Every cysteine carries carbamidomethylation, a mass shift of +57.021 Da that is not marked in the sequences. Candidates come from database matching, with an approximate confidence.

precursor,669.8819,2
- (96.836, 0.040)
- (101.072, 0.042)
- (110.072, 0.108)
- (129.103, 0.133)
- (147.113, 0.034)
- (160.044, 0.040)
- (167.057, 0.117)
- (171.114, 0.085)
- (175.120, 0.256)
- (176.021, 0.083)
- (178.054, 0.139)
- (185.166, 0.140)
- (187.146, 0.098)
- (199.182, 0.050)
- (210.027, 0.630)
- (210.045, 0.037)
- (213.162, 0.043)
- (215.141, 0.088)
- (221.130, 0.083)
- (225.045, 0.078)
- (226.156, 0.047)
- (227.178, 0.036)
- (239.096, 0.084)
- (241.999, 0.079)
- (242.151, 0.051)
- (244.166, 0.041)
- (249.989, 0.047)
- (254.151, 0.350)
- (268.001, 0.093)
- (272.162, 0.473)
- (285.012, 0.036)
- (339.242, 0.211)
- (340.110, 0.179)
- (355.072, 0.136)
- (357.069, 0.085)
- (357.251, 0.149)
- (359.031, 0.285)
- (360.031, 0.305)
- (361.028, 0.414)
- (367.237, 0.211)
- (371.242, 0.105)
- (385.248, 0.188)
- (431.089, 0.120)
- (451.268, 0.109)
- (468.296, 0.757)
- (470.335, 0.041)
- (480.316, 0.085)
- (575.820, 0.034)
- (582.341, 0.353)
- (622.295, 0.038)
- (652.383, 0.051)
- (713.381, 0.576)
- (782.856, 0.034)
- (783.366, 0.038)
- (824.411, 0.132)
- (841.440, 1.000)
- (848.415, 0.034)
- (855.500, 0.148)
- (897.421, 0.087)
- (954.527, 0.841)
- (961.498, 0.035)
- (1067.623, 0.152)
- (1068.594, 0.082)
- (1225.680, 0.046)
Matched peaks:
imm. Q: 101.072
b2: 171.114
y1: 175.120
internal-TL-CO: 187.146
internal-LL-CO: 199.182
internal-TL: 215.141
internal-LL: 227.178
internal-LQ: 242.151
a3: 244.166
b3-H2O: 254.151
b3: 272.162
a4: 357.251
b4-H2O: 367.237
y3: 371.242
b4: 385.248
y4-NH3: 451.268
y4: 468.296
b5-H2O: 480.316
y5: 582.341
y6: 713.381
y7-NH3: 824.411
y7: 841.440
y8: 954.527
y11: 1225.680
Putative peptide: LGTLLQMNPPVR
Conf.: medium, 70%
Other contenders: LGTLIQMNPPVR (very low, 30%)
These differ only by I and L, which have the same mass.
Precursor neutral mass: 1337.749 Da

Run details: Proteolytic enzyme: trypsin. Instrument = Q Exactive.